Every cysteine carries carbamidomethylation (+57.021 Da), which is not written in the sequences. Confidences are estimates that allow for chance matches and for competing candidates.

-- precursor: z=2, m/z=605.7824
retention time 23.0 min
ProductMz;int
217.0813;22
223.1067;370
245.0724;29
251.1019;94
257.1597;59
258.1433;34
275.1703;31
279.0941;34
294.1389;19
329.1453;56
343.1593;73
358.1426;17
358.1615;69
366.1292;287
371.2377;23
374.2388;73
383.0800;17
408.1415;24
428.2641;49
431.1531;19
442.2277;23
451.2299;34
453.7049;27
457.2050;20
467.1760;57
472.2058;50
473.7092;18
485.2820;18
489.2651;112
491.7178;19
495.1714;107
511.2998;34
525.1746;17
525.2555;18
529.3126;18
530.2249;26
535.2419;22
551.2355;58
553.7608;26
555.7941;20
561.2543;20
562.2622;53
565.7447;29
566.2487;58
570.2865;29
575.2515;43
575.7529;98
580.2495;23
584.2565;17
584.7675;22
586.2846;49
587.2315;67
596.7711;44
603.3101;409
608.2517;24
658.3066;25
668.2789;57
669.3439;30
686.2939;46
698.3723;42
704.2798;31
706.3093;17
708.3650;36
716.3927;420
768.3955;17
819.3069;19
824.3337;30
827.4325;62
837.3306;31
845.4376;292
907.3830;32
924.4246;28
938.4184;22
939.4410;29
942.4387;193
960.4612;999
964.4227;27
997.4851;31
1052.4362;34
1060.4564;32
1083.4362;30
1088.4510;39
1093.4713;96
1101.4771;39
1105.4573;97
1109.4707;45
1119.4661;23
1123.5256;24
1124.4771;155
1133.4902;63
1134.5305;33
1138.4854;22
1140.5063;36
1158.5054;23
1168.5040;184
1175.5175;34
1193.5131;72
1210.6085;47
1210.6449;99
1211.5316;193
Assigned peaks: 275.1703 is y2 +QK, 374.2388 is y3 +V, 489.2651 is y4 +D, 603.3101 is y5 +N, 716.3927 is y6 +L, 845.4376 is y7 +E, 960.4612 is y8 +D, 1123.5256 is y9 +Y, 562.2622 is y9²⁺, 251.1019 is b2 +SY, 366.1292 is b3 +D, 495.1714 is b4 +E, 608.2517 is b5 +L, 837.3306 is b7 +ND, 257.1597 is y2-H2O, 258.1433 is y2-NH3, 586.2846 is y5-NH3, 819.3069 is b7-H2O, 223.1067 is a2, 467.1760 is a4, 596.7711 is parent-H2O²⁺, 329.1453 is int NDV, 343.1593 is int LND, 358.1615 is int DEL, 408.1415 is int YDE, 442.2277 is int LNDV, 457.2050 is int NDVQ, 472.2058 is int DELN
Candidate: SYDELNDVQK
P(correct): 0.99
Modifications: none
Formula: C51H79N13O21
Mass error: -0.9 ppm
From protein: Conserved hypothetical membrane protein (CCNA_03059, A0A0H3CBA6)
Order not fixed by the main ion series: Q9-K10

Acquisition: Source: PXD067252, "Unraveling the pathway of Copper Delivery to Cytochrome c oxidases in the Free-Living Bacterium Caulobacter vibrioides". Origin (species): Caulobacter vibrioides NA1000. The sample: strain: NA1000; material: whole cells. The peptides come from proteins digested with trypsin. The peptides were measured on timsTOF Pro.